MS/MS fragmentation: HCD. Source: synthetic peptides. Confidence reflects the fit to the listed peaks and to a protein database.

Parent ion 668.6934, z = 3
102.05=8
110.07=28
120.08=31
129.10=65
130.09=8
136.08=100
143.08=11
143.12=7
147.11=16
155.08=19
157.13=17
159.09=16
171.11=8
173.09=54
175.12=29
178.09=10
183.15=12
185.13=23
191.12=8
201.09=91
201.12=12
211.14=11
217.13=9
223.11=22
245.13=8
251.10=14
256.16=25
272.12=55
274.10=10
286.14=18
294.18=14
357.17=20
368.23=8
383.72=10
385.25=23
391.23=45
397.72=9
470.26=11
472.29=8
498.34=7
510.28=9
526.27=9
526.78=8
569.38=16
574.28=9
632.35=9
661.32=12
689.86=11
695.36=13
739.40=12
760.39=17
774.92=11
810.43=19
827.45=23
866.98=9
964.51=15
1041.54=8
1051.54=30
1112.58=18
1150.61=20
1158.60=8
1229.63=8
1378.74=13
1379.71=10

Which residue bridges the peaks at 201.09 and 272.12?
The gap equals 71.03 and corresponds to alanine (A), which has a residue mass of 71.04.

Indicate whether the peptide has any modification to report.
No, none.

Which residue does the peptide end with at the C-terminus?
Lysine, i.e. K.

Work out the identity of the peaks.
147.11 [y1 +K], 294.18 [y2 +F], 391.23 [y3 +P], 827.45 [y7], 964.51 [y8 +H], 1051.54 [y9 +S], 526.27 [y9 2+], 1150.61 [y10 +V], 632.35 [y11 2+ +I], 689.86 [y12 2+ +D], 739.40 [y13 2+ +V], 774.92 [y14 2+ +A], 810.43 [y15 2+ +A], 866.98 [y16 2+ +L], 201.09 [b2 +AE], 272.12 [b3 +A], 129.10 [y1-H2O], 130.09 [y1-NH3], 510.28 [y4-H2O], 173.09 [a2], 143.08 [AA internal], 143.12 [AV-CO internal], 157.13 [AL-CO internal], 171.11 [AV internal], 185.13 [AL internal], 217.13 [PF-CO internal], 245.13 [PF internal], 256.16 [ALA internal], 286.14 [AVD internal], 357.17 [AAVD internal], 102.05 [imm E], 110.07 [imm H], 120.08 [imm F]

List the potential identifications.
1) AEALAAVDIVSHGKNHPFK (prob. 0.99)

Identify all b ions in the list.
b2 and b3.

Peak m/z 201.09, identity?
The peak at m/z 201.09 is assigned to b2, which represents the first 2 residues (AE), charge 1+.

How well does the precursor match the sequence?
The m/z calculates to 668.6936, so the error is -0.2 ppm.